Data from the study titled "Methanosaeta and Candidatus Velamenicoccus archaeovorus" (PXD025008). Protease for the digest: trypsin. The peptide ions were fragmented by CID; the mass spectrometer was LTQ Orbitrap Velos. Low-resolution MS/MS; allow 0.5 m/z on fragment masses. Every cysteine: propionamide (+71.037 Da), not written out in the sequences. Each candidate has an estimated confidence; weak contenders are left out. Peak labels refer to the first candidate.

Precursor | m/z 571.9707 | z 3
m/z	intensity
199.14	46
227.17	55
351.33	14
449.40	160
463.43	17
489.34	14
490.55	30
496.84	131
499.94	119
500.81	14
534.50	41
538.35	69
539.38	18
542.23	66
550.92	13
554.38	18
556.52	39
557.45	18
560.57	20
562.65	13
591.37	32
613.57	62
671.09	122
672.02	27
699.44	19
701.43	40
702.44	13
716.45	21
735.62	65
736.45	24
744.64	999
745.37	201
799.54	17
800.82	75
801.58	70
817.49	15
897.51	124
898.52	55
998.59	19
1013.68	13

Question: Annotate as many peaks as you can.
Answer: 538.35 y4 | 701.43 y5 +Y | 897.51 y7 +PV | 449.40 y7(2+) | 998.59 y8 +T | 499.94 y8(2+) | 556.52 y9(2+) +L | 613.57 y10(2+) +N | 671.09 y11(2+) +D | 744.64 y12(2+) +F | 496.84 y12(3+) | 800.82 y13(2+) +L | 534.50 y13(3+) | 227.17 b2 +IL | 489.34 b4 +FD | 716.45 b6 +NL | 817.49 b7 +T | 735.62 y12-H2O(2+) | 199.14 a2 | 539.38 y4 M+1 | 702.44 y5 M+1 | 898.52 y7 M+1

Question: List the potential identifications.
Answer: ILFDNLTPVYPHER - confident

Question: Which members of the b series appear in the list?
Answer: b2, b4, b6 and b7.